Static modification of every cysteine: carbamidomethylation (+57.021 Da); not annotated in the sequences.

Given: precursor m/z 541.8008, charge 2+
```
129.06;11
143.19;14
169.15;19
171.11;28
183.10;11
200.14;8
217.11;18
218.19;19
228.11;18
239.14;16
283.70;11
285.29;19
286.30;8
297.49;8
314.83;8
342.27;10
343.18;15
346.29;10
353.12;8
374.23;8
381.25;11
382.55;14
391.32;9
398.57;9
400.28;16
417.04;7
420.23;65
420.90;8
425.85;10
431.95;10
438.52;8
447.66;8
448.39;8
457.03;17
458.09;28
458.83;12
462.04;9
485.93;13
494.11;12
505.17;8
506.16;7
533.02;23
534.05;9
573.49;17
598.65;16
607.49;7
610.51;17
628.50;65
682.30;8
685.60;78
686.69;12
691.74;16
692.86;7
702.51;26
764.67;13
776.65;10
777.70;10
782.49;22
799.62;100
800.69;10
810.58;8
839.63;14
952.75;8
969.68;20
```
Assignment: LGINGPNAGAAK
P(correct): 99%
Calculated mass: 1081.5880 Da
Share of listed intensity explained: 46%
Bonds covered: 7 of 11
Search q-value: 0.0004
Source protein: Zinc metalloprotease (rseP, A0A1P8QV53)
Position in protein: 232-243
Taxon: Methylorubrum extorquens
Neutral mass: 1081.587 Da
Order taken from the database: P6-A8, G9-A10, A11-K12
Fragment annotation:
- y2, 218.19
- y4, 346.29
- y7, 628.50
- y7^2, 314.83
- y8, 685.60
- y9, 799.62
- y10^2, 457.03
- y11, 969.68
- b2, 171.11
- b4, 398.57
- y2-18, 200.14
- y9-17, 782.49
- y11-17, 952.75
- b4-17, 381.25
- b5-17, 438.52
- b9-18, 776.65
- a2, 143.19
- y5-17 or y9^2, 400.28
- parent-18^2, 533.02
- y8+i, 686.69
- y9+i, 800.69

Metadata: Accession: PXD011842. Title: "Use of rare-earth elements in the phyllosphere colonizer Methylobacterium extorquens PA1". The sample analysed here came from Methylorubrum extorquens PA1. Sample details: strain: PA1; material: bacterial cells. The protease here was trypsin. Note that the data were acquired on Orbitrap Fusion with HCD fragmentation. Fragment m/z values are accurate only to about 0.5.